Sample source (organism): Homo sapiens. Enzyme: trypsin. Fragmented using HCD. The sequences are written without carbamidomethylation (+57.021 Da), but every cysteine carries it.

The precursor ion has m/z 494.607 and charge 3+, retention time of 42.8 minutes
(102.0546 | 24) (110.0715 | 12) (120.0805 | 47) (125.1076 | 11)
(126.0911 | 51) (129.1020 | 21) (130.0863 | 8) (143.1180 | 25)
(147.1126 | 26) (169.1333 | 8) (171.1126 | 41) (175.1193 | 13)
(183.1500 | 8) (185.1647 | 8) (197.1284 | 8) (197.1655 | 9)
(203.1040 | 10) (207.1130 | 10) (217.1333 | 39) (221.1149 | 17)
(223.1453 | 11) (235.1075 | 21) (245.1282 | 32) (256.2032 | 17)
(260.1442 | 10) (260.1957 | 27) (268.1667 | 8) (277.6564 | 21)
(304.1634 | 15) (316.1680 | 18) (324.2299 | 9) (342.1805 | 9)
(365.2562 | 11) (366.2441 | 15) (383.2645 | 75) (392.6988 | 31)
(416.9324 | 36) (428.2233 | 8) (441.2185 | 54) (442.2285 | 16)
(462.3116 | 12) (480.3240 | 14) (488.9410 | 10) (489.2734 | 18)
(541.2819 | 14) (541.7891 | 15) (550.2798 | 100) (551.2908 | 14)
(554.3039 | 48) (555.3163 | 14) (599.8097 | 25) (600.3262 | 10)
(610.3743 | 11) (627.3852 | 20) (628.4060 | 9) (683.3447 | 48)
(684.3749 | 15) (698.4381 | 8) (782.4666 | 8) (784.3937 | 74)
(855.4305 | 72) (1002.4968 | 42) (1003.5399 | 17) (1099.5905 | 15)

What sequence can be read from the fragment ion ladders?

Since the precursor at m/z 494.607 has charge 3+, its neutral mass is 1480.799 Da.

The y ions, taken from the C-terminus, build up from water plus a proton (19.018):
y1 175.1193: +156.1015 = R
y2 304.1634: +129.0441 = E
y3 441.2185: +137.0551 = H
y4 554.3039: +113.0854 = L/I
y5 683.3447: +129.0408 = E
y6 784.3937: +101.0490 = T
y7 855.4305: +71.0368 = A
y8 1002.4968: +147.0663 = F
Going from the last y ion to the whole peptide (MH+): 479.31 = residues left unassigned

The b ladder begins at 1.007 (a proton) and is read from the N-terminus:
b 171.1126: +170.1053 = a gap that could be A + V, or G + L/I
b 383.2645: +212.1519 = a gap that could be L/I + V
b 480.3240: +97.0595 = P
b 627.3852: +147.0612 = F

Result: (170.1053 Da)(212.1519 Da)PFATELHER, incomplete where a mass is shown. Each L may be isoleucine.

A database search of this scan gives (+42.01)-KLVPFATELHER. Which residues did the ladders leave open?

Gap 170.1053 -> (+42.01)-K (170.106)
Gap 212.1519 -> LV (212.152)
Whole peptide: calculated 1480.804 Da, measured 1480.799.

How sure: very strong, 99%
Matched peaks: y1 at 175.1193, y2 at 304.1634, y3 at 441.2185, y3^2 at 221.1149, y4 at 554.3039, y4^2 at 277.6564, y5 at 683.3447, y5^2 at 342.1805, y6 at 784.3937, y6^2 at 392.6988, y7 at 855.4305, y7^2 at 428.2233, y8 at 1002.4968, y9^2 at 550.2798, y10^2 at 599.8097, b1 at 171.1126, b3 at 383.2645, b4 at 480.3240, b5 at 627.3852, y9-H2O^2 at 541.2819, b3-H2O at 365.2562, b3-NH3 at 366.2441, b4-H2O at 462.3116, a1 at 143.1180, a2 at 256.2032, precursor-NH3^3 at 488.9410, int(VP-CO) at 169.1333, int(VP) at 197.1284, int(PF-CO) at 217.1333, int(PF) at 245.1282, int(PFA) at 316.1680, imm E at 102.0546, imm H at 110.0715, imm F at 120.0805, precursor-NH3^3 isotope at 489.2734